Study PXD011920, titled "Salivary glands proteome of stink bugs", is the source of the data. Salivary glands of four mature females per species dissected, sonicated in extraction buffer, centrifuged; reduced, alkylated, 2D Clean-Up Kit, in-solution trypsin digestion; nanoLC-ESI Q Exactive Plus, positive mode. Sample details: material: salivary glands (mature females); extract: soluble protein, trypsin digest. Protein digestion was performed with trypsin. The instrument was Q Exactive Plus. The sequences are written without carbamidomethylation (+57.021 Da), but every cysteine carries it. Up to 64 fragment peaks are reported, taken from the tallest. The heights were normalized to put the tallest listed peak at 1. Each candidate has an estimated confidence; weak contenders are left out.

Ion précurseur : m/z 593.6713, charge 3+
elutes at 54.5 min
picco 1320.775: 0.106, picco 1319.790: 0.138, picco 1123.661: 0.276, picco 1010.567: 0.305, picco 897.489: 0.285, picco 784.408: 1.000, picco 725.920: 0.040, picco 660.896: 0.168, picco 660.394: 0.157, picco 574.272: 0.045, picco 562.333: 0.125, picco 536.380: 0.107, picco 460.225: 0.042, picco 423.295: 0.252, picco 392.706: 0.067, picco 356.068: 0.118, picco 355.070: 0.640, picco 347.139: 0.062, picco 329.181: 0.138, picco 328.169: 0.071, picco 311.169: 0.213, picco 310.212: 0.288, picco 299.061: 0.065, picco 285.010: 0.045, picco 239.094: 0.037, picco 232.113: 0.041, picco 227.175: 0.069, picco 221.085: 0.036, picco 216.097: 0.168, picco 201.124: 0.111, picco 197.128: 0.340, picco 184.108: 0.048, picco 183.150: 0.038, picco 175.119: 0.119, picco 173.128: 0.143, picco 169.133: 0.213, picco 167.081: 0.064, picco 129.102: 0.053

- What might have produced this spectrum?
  {"ISQMPVILLPLHFDR": 0.99}

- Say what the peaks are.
  int PV-CO = 169.133; a2 = 173.128; y1 = 175.119; int PV = 197.128; b2 = 201.124; int SQ = 216.097; int IL = 227.175; int PVI = 310.212; b3-H2O = 311.169; int MPV = 328.169; b3 = 329.181; int SQM = 347.139; y6^2 = 392.706; int PVIL = 423.295; b4 = 460.225; int PVILL = 536.380; y9^2 = 562.333; y4 = 574.272; y11^2 = 660.394; y11^2 M+1 = 660.896; y12^2 = 725.920; y6 = 784.408; y7 = 897.489; y8 = 1010.567; y9 = 1123.661; y11 = 1319.790

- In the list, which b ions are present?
  b2, b3 and b4.